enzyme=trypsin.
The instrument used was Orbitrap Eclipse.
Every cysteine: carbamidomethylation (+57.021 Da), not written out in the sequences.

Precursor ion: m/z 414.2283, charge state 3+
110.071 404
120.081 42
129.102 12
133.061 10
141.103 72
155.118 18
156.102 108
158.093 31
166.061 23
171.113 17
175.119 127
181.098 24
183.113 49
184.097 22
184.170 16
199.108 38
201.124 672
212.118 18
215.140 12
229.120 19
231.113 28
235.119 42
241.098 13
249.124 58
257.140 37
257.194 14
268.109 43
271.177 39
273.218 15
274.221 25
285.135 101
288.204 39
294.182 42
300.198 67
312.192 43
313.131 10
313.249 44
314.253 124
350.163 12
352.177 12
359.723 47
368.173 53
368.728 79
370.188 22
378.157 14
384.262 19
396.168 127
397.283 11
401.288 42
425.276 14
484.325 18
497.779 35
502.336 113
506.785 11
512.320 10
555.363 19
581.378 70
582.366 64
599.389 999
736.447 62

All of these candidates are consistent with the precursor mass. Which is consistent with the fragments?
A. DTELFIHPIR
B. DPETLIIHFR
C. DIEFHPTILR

C = DIEFHPTILR. The matched b and y ions number 2 for A, 1 for B and 10 for C.

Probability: 0.99
Ion assignments:
110.071	immonium H
120.081	immonium F
158.093	y1-NH3
171.113	PT-CO internal
175.119	y1
181.098	PT-H2O internal
199.108	PT internal
201.124	a2
215.140	TI internal
229.120	b2
235.119	HP internal
257.140	FH-CO internal
271.177	y2-NH3
285.135	FH internal
288.204	y2
294.182	PTI-H2O internal
300.198	y5^2
312.192	PTI internal
359.723	y6-H2O^2
368.728	y6^2
384.262	y3-NH3
401.288	y3
425.276	PTIL internal
484.325	y4-H2O
497.779	y8-H2O^2
502.336	y4
506.785	y8^2
581.378	y5-H2O
582.366	y5-NH3
599.389	y5
736.447	y6